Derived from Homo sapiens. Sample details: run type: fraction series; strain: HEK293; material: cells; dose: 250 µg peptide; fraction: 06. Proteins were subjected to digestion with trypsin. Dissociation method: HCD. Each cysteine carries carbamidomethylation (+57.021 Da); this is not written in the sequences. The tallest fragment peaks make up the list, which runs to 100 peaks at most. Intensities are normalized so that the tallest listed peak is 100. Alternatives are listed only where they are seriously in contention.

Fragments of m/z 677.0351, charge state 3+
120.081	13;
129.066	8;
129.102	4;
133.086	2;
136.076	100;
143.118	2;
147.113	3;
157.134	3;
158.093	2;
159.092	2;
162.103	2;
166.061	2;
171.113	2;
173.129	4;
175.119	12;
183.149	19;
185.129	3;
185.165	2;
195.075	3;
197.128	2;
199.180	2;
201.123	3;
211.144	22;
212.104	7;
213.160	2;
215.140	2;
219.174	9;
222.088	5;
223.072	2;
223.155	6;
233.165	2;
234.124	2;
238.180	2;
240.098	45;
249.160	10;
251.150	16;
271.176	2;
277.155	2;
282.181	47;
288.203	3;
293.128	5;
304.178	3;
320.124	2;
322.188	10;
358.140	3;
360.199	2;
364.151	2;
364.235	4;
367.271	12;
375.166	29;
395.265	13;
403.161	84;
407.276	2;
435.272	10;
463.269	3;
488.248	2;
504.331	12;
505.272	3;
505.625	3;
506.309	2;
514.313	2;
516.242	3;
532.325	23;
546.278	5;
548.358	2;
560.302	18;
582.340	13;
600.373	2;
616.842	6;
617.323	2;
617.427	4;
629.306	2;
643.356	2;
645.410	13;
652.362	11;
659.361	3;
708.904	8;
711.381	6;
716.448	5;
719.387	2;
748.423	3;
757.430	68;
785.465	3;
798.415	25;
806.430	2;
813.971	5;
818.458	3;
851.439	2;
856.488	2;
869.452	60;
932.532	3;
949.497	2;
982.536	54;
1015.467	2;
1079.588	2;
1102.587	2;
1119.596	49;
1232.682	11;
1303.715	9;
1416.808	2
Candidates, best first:
1. (-17.03)-QQYLPLALHLASEFFLR: high, 99%
Chemical formula: C98H145N23O24
Precursor error: +0.1 ppm
Protein: Sister chromatid cohesion protein PDS5 homolog A (PDS5A, Q29RF7)
Species: Homo sapiens
Precursor neutral mass: 2028.083 Da
Stretches of unproven order: Q1-Q2
Identified fragments: [(136.076, "immonium Y"), (403.161, "b3"), (757.430, "y13^2+"), (869.452, "y7"), (982.536, "y8"), (1119.596, "y9"), (282.181, "internal PLA"), (240.098, "b2"), (375.166, "a3"), (798.415, "y6"), (532.325, "internal PLALH"), (211.144, "internal LP"), (183.149, "internal LP-28"), (560.302, "y9^2+"), (251.150, "internal LH"), (395.265, "internal LPLA"), (645.410, "internal PLALHL"), (582.340, "y4"), (120.081, "immonium F"), (175.119, "y1"), (652.362, "y11^2+"), (1232.682, "y10"), (322.188, "internal ALH"), (435.272, "y3"), (249.160, "internal YL-28"), (1303.715, "y11"), (708.904, "y12^2+"), (212.104, "a2"), (223.155, "internal LH-28"), (616.842, "y10^2+"), (711.381, "y5"), (813.971, "y14^2+"), (222.088, "b2-18"), (364.235, "internal LHL"), (516.242, "b4"), (748.423, "y13-18^2+"), (288.203, "y2"), (157.134, "internal LA-28"), (185.129, "internal LA"), (488.248, "a4"), (223.072, "b2-17"), (271.176, "y2-17"), (158.093, "y1-17"), (1416.808, "y12"), (364.151, "internal SEF"), (277.155, "internal YL"), (851.439, "y7-18"), (643.356, "y11-18^2+")]